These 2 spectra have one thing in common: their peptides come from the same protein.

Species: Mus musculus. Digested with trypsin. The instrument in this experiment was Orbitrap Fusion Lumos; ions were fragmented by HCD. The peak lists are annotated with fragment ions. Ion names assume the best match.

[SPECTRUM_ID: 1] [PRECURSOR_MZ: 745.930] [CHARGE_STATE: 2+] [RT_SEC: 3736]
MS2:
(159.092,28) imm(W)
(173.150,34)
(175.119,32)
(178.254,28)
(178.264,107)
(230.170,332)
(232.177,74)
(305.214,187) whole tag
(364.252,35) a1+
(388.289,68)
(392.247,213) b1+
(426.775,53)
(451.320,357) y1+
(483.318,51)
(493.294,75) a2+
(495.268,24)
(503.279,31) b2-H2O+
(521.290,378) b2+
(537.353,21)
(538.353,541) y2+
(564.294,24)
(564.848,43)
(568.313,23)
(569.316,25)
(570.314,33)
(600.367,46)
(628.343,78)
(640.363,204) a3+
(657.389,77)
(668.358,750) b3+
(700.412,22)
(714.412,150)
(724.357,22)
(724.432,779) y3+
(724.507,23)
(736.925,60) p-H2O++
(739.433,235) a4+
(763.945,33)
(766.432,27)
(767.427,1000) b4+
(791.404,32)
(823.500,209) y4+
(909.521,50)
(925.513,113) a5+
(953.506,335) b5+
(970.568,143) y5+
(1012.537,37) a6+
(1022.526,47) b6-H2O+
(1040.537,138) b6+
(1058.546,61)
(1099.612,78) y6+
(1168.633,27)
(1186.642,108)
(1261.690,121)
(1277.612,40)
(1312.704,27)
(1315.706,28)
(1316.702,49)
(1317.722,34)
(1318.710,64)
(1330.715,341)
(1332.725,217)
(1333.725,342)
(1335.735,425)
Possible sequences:
- [+304.2071]-SEFVWSK[+304.2071], 0.99

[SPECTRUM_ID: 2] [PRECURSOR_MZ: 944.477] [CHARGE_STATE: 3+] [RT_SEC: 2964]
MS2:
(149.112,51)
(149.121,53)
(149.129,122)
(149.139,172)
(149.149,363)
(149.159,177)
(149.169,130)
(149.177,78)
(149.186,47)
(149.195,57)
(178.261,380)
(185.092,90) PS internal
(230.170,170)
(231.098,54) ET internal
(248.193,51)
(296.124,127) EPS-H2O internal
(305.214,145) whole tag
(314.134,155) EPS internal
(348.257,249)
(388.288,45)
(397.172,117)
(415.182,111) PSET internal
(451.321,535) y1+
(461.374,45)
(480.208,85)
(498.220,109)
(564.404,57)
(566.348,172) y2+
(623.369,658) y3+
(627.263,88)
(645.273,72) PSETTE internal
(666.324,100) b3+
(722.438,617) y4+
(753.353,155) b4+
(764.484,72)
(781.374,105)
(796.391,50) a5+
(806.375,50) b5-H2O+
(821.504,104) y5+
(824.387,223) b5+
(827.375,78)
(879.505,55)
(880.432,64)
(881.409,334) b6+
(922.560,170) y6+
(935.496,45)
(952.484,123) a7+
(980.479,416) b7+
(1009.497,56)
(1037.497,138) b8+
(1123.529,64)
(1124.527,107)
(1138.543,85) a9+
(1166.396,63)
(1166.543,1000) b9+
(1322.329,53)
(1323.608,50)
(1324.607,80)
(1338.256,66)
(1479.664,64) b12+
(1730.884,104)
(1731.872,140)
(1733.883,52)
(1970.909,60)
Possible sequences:
- [+304.2071]-C[+57.0215]SNSAGVGEPSETTEVTVVGDK[+304.2071], 0.99

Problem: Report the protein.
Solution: Myomesin-1 (Myom1, Q62234).